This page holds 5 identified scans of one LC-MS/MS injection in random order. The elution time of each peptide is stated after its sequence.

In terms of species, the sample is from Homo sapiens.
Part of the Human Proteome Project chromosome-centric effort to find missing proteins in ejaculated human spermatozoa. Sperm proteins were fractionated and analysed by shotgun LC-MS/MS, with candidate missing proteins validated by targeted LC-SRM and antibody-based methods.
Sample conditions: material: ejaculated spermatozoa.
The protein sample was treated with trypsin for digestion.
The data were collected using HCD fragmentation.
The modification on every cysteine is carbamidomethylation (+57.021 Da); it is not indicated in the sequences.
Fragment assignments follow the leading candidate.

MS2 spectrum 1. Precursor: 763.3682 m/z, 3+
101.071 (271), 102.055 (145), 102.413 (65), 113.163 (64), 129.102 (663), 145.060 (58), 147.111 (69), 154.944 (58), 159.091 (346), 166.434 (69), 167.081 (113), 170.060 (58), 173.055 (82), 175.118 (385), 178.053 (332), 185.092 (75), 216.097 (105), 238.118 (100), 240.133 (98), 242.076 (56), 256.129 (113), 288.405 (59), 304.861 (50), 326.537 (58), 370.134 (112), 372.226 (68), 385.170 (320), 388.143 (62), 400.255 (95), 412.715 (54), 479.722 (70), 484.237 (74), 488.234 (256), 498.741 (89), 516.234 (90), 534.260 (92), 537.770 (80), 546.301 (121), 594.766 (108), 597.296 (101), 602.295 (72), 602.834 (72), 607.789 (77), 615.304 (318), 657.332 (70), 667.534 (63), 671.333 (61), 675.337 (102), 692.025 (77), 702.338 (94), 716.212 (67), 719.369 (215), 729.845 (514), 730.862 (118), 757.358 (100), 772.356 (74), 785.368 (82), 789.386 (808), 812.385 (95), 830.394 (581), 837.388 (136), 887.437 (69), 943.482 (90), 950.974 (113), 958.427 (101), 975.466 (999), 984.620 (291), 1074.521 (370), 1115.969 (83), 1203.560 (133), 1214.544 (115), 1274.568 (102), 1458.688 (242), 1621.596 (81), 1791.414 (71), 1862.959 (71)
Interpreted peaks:
101.07: immonium Q
102.06: immonium E
145.06: a2
159.09: immonium W
167.08: int PS-H2O
173.06: b2
175.12: y1
185.09: int PS
216.10: int SQ
238.12: int PSA-H2O
242.08: b3-H2O
256.13: int PSA
370.13: b4-H2O
385.17: int PSAE
388.14: b4
479.72: y7-NH3++
484.24: int PSAEV
488.23: y7++
498.74: b10-H2O++
516.23: b5
534.26: b11-H2O++
537.77: y8++
546.30: y4
597.30: b6-H2O
602.30: y9++
607.79: b12++
615.30: b6
657.33: b13++
675.34: y5
702.34: b7
729.85: y12++
757.36: precursor-H2O+++
772.36: y6-NH3
785.37: y13-NH3++
789.39: y6
812.39: b8-H2O
830.39: b8
837.39: y14++
950.97: y16++
958.43: y7-NH3
975.47: y7
1074.52: y8
1203.56: y9
1214.54: b12
1458.69: y12
Match: DGSQKVSQPSAEVWNENKER - confident
Eluted at 16.2 min

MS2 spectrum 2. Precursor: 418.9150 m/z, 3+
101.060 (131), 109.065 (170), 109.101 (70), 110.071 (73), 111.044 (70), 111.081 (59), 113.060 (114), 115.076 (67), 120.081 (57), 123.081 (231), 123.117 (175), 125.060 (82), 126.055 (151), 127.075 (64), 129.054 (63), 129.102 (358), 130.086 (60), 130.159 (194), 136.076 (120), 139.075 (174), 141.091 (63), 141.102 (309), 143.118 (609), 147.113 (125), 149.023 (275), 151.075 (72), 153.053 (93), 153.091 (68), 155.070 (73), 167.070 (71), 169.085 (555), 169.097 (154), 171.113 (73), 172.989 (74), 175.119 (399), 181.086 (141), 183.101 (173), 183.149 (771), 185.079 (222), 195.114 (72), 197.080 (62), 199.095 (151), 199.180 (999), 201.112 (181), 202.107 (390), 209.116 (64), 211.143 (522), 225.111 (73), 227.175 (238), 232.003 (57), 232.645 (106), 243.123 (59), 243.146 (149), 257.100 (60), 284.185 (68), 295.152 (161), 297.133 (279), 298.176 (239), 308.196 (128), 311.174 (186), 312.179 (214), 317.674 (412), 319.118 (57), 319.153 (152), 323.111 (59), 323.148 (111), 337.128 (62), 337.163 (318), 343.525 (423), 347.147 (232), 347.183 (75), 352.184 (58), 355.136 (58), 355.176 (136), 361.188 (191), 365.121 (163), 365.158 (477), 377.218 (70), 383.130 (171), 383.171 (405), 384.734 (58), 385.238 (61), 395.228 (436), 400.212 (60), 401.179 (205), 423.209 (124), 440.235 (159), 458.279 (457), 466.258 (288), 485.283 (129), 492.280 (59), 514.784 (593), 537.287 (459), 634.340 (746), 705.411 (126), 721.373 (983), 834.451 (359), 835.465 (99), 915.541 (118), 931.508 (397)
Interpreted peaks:
110.07: immonium H
175.12: y1
199.18: a2
227.18: b2
295.15: y2-NH3
298.18: int PLS
308.20: int LPP
311.17: y8+++
312.18: y2
317.67: y5++
343.53: y9+++
352.18: y6-H2O++
361.19: y6++
395.23: int PPLS
423.21: y3-NH3
440.24: y3
466.26: y8++
492.28: int PPLSP
514.78: y9++
537.29: y4
634.34: y5
721.37: y6
834.45: y7
931.51: y8
Match: ILPPLSPPQHR - confident
Eluted at 22.9 min

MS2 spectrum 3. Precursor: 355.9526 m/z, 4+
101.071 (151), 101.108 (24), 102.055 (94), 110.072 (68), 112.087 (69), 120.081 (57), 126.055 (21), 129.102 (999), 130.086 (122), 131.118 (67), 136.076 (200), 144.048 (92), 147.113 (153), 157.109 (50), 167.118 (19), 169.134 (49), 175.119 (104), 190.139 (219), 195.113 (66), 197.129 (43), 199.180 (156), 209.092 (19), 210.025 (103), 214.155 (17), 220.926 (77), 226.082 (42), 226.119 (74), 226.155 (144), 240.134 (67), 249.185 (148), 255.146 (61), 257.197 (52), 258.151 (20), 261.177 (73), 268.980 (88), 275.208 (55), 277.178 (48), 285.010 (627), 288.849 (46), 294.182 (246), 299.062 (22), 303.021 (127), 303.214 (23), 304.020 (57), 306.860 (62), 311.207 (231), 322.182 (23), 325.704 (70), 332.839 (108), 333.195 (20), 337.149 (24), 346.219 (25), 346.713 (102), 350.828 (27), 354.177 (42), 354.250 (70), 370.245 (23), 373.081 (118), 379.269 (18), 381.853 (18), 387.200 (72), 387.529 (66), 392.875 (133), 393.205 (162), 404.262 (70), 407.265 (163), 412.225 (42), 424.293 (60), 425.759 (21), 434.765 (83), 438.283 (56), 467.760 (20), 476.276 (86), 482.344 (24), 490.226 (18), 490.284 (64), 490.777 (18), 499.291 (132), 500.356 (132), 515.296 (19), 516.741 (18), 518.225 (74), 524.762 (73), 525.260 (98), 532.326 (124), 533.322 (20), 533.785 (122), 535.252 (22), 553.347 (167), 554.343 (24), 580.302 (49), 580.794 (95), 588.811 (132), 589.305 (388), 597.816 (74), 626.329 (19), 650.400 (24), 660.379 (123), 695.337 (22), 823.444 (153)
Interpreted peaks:
101.07: immonium Q
101.11: immonium K
112.09: immonium R-NH3
129.10: y1-H2O
130.09: y1-NH3
136.08: immonium Y
147.11: y1
199.18: a2
258.15: y4-NH3++
303.21: y2
322.18: y5-NH3++
404.26: y3
412.23: y6++
467.76: y7-NH3++
476.28: y7++
515.30: y4-NH3
532.33: y4
533.79: y8++
535.25: int QDKY
588.81: y9-H2O++
589.31: y9-NH3++
597.82: y9++
660.38: y5
823.44: y6
Match: LIQDKYQQTRK - confident
Eluted at 9.4 min

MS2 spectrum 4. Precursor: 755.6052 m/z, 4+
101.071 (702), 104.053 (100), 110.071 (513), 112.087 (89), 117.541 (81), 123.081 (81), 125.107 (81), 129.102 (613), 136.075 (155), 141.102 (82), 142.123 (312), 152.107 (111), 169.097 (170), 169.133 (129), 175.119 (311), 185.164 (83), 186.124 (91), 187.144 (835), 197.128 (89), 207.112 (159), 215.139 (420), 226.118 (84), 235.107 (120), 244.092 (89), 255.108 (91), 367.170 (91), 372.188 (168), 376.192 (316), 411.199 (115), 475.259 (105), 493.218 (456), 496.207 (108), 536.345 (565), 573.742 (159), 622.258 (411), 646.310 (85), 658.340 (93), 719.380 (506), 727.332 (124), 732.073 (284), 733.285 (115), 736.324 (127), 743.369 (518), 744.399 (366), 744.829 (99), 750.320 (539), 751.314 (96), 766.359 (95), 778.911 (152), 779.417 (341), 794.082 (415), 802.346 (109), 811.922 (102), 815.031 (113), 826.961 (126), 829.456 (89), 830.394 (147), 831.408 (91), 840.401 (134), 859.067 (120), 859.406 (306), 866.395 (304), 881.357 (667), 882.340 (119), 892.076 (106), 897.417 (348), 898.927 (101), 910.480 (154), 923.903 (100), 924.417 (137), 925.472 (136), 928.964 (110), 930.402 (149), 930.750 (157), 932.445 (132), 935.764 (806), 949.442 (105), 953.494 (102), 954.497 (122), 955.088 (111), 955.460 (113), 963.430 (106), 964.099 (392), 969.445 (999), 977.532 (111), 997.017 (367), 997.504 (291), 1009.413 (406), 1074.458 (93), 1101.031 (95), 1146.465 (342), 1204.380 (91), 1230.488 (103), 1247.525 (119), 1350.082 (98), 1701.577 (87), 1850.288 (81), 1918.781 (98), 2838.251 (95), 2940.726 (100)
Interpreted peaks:
101.07: immonium Q
104.05: immonium M
110.07: immonium H
112.09: immonium R-NH3
175.12: y1
187.14: a2
197.13: b2-H2O
215.14: b2
244.09: int QD
367.17: int THQ
372.19: int QDK
493.22: y4
496.21: y8-H2O++
573.74: y9++
622.26: y5
727.33: y24++++
733.29: y6-NH3
736.32: y12-NH3++
744.83: y12++
750.32: y6
802.35: y13++
830.39: b14++
859.07: y21+++
859.41: y21+++ M+1
866.40: y14++
881.36: y7
897.42: y22+++
923.90: y15++
928.96: b16-NH3++
932.45: b8
935.76: y23+++
969.45: y24+++
1009.41: y8
1101.03: y18++
1146.47: y9
1230.49: y10-NH3
1247.53: y10
Match: LTDDSMRLLQDKDQLTHQMQEGTCR - confident
Eluted at 28.5 min

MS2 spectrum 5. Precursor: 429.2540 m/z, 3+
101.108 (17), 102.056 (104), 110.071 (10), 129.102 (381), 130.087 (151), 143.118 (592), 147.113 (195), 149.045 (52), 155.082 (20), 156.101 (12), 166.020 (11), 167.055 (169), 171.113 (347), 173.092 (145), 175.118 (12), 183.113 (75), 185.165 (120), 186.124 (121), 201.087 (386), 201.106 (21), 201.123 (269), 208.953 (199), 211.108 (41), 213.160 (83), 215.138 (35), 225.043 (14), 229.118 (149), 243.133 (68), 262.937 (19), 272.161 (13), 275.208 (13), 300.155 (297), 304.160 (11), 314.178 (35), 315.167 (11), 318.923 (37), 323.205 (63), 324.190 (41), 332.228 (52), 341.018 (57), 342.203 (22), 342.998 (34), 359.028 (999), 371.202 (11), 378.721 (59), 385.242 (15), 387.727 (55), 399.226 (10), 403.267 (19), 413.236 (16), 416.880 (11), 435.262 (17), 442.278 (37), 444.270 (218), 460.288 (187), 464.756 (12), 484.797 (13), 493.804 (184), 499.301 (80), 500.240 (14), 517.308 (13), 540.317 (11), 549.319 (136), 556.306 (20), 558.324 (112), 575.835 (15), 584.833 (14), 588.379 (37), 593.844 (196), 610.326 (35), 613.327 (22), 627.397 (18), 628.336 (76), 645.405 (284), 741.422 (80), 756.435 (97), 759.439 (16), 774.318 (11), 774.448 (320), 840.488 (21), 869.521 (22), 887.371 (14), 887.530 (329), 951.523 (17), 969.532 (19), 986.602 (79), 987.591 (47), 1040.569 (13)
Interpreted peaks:
101.11: immonium K
102.06: immonium E
129.10: y1-H2O
130.09: y1-NH3
143.12: a2
147.11: y1
171.11: b2
173.09: int AE-CO
185.17: int VL-CO
186.12: int GK
201.09: int AE
201.12: int EV-CO
211.11: int EV-H2O
213.16: int VL
215.14: int LE-CO
229.12: int EV
243.13: int LE
272.16: a3
275.21: y2
300.16: b3
315.17: int EGK
323.21: y7++
324.19: int EVL-H2O
332.23: y3
342.20: int EVL
378.72: y8-H2O++
387.73: y8++
399.23: b4
403.27: y4
413.24: int AEVL
435.26: y9-H2O++
444.27: y9++
460.29: y5
484.80: y10-H2O++
493.80: y10++
549.32: y11-H2O++
558.32: y11++
584.83: y12-H2O++
588.38: y6
593.84: y12++
645.41: y7
756.44: y8-H2O
774.45: y8
869.52: y9-H2O
887.53: y9
986.60: y10
Match: VAEVLEGKGAGKK - confident
Eluted at 9.5 min